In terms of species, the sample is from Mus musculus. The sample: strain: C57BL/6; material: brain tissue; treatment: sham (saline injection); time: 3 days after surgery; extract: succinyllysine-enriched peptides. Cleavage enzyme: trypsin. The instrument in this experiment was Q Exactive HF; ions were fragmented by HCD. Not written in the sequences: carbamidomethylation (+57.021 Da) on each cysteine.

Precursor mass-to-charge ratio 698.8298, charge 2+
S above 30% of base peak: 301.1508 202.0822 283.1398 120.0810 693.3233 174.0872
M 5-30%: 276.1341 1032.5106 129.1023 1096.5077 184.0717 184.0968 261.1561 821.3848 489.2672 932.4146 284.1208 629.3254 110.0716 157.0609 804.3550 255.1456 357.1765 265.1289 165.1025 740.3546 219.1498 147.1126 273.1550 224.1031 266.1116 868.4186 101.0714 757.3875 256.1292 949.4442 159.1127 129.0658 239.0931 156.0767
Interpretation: NSVFQQGM[Oxidation]K[Succinyl]NK, probability 99%
Modifications: oxidation on M8 and succinylation on K9
Molecular formula: C58H93N17O21S
Intensity explained: 77%
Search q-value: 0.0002
Stretches of unproven order: N1-S2, G7-M8
Annotated peaks: {"301.1508": "b3", "202.0822": "b2", "283.1398": "b3-H2O", "120.0810": "immonium F", "693.3233": "y5", "174.0872": "a2", "276.1341": "FQ internal", "1032.5106": "y8-CH4SO", "129.1023": "y1-H2O", "1096.5077": "y8", "184.0717": "b2-H2O", "261.1561": "y2", "821.3848": "y6", "489.2672": "y3", "932.4146": "y7-NH3", "284.1208": "b3-NH3", "629.3254": "y5-CH4SO", "804.3550": "y6-NH3", "147.1126": "y1", "273.1550": "a3", "101.0714": "immonium Q", "757.3875": "y6-CH4SO", "949.4442": "y7"}